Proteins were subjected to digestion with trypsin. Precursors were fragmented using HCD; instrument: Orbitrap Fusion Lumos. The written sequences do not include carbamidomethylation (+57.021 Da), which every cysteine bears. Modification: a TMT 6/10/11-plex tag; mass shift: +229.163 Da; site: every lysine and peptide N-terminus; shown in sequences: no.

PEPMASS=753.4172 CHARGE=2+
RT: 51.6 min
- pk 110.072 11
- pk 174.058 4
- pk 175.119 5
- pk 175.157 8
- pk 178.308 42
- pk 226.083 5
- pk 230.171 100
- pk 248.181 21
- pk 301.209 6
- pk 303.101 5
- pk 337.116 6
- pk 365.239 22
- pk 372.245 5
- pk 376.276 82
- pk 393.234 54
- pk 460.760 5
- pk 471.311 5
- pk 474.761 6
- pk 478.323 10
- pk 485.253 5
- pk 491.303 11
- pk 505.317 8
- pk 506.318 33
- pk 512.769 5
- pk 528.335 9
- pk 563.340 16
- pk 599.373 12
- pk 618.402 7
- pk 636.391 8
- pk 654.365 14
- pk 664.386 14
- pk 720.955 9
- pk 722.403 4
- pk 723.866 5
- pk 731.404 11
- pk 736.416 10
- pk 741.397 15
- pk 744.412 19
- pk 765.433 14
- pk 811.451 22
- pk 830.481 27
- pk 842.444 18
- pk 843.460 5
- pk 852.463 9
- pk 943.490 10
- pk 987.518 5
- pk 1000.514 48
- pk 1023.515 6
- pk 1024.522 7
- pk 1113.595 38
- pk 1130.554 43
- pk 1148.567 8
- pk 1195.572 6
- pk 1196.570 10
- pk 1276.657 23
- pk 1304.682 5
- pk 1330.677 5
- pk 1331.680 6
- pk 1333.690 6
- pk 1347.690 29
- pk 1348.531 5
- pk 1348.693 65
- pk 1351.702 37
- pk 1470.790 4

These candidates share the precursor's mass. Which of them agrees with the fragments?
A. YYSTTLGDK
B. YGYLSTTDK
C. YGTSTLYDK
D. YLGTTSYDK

D fits best. Tally of matched b and y ions: 5 for A, 5 for B, 7 for C and 15 for D.

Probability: 99%
Ion assignments: 230.171 [cleaved tag] | 365.239 [a1] | 376.276 [y1] | 393.234 [b1] | 478.323 [a2] | 491.303 [y2] | 506.318 [b2] | 563.340 [b3] | 636.391 [a4] | 654.365 [y3] | 664.386 [b4] | 741.397 [y4] | 744.412 [prec-H2O²⁺] | 765.433 [b5] | 842.444 [y5] | 852.463 [b6] | 943.490 [y6] | 1000.514 [y7] | 1113.595 [y8] | 1130.554 [b8]